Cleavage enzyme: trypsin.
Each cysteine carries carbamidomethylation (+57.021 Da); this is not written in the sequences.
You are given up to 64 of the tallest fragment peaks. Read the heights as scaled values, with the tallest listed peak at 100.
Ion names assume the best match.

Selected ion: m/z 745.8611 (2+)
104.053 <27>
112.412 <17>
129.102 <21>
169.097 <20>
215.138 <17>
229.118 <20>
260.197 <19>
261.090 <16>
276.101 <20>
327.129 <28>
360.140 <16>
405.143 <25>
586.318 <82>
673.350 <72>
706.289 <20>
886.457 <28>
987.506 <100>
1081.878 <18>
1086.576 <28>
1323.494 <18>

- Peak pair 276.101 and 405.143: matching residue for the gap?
  A residue mass of 129.043, that of glutamate (E), matches the observed gap of 129.042.

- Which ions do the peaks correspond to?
  260.197 [y2]; 586.318 [y5]; 673.350 [y6]; 886.457 [y8]; 987.506 [y9]; 1086.576 [y10]; 276.101 [b3]; 405.143 [b4]; 129.102 [y1-H2O]; 229.118 [internal EV]; 261.090 [internal ME]; 327.129 [internal PND]; 104.053 [imm M]

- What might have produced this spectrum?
  SGMEVTNVSPNDLK (99%)